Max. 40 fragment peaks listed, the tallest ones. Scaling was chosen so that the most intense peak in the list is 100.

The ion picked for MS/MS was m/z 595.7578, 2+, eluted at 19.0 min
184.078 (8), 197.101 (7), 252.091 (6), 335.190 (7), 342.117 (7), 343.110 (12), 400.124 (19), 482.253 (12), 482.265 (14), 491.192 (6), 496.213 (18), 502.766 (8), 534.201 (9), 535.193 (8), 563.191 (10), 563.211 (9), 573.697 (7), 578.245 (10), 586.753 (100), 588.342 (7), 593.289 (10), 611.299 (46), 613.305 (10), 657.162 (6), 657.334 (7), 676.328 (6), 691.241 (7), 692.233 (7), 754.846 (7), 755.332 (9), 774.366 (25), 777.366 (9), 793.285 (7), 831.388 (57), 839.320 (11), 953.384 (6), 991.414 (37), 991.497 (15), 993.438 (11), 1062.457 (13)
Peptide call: QAC[Carbamidomethyl]GYEFTSK - confident
Modified residues: carbamidomethylation on C3
Theoretical neutral mass: 1189.5074 Da
Error: -5.3 ppm
Share of listed intensity explained: 66%
Backbone bonds with an ion: 7 of 9
Taxon: Homo sapiens
Precursor neutral mass: 1189.501 Da
Order not fixed by the main ion series: T8-K10
Matched peaks:
y(3) 335.190
b(3)-H2O 342.117
b(3)-NH3 343.110
b(4)-NH3 400.124
y(4) 482.265
y(8)²⁺ 496.213
b(5)-NH3 563.191
precursor-H2O²⁺ 586.753
y(5)-H2O 593.289
y(5) 611.299
b(6)-H2O 691.241
b(6)-NH3 692.233
y(6) 774.366
y(7) 831.388
y(8) 991.414
y(9) 1062.457

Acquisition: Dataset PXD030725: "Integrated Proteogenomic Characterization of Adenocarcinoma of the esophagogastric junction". Taxonomy: Homo sapiens. Sample conditions: material: esophagogastric junction tissue. The protease used was trypsin. For these measurements the instrument was autoflex.